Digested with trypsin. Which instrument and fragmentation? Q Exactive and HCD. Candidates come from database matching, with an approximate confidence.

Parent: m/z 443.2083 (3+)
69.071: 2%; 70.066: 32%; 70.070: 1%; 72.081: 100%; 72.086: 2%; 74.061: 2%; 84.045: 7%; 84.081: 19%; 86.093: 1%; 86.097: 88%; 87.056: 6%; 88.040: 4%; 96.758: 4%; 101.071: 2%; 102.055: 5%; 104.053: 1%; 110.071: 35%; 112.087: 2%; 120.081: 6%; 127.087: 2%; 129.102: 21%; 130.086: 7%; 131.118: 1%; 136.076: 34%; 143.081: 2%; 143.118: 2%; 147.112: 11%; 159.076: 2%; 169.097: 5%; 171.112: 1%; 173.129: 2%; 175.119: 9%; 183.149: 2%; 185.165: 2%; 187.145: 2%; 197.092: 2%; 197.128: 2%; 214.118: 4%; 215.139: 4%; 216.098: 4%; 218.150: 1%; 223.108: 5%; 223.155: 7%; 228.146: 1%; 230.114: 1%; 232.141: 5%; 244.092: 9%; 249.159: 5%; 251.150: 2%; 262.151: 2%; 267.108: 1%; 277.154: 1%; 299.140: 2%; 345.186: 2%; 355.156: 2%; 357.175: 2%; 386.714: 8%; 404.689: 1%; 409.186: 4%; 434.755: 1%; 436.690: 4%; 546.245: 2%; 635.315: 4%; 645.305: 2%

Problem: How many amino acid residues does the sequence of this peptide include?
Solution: A total of 10 residues.

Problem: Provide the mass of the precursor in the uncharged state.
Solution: 1326.603 Da, the result of (m/z minus 1.00728) times 3.

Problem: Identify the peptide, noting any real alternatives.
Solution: VNEIYYHM(+15.99)SR (almost certain)

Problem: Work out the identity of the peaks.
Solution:
y(1)+: 175.119
y(2)+: 262.151
y(3)+: 409.186
y(4)+: 546.245
y(5)++: 355.156
y(6)++: 436.690
b(2)+: 214.118
y(3)-CH4SO+: 345.186
y(6)-CH4SO++: 404.689
b(2)-NH3+: 197.092
internal NE-CO: 216.098
internal NE: 244.092
internal IY-CO: 249.159
internal IY: 277.154
internal NEI: 357.175
immonium V: 72.081
immonium E-H2O: 84.045
immonium L/I: 86.097
immonium N: 87.056
immonium E: 102.055
immonium M: 104.053
immonium H: 110.071
immonium R-NH3: 112.087
immonium Y: 136.076

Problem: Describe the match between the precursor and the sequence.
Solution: The theoretical value, m/z 443.2082, yields a relative error of +0.3 ppm.

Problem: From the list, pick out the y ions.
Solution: y1, y2, y3, y4, y5 and y6.